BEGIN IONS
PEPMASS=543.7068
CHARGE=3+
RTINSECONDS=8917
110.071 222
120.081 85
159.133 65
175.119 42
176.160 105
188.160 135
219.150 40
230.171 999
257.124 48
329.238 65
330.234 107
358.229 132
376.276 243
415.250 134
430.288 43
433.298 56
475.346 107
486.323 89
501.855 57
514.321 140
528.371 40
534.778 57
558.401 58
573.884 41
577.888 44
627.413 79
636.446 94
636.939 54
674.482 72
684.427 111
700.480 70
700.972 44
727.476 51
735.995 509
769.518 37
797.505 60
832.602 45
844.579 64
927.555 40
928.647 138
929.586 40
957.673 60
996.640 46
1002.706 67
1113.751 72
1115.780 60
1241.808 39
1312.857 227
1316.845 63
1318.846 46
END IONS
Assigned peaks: 230.171 -> whole tag | 376.276 -> y1 | 514.321 -> b3 | 415.250 -> b2 | 358.229 -> b1 | 684.427 -> b5 | 330.234 -> a1 | 475.346 -> y2 | 636.446 -> y8++ | 486.323 -> a3 | 1002.706 -> y5 | 797.505 -> b6 | 1115.780 -> y6 | 558.401 -> y6++ | 501.855 -> y5++ | 832.602 -> y3 | 577.888 -> b7++ | 528.371 -> int(GIK[TMT6plex]) | 769.518 -> a6
Possible identities:
#1 [TMT6plex]-QGVLGIK[TMT6plex]VK[TMT6plex] (firm, 99%)
Calculated mass: 1628.0957 Da; Precursor mass error: +1.7 ppm; Explained intensity: 49%; Neutral mass: 1628.099 Da

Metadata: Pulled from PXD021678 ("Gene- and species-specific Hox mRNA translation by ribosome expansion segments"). Sample organism: Mus musculus. Recorded for this sample: strain: C3H/10T1/2; material: cell lysate; extract: 4xS1m aptamer RNA pulldown, RNase A eluate. For digestion, trypsin was used. These are HCD spectra acquired on LTQ Orbitrap Elite.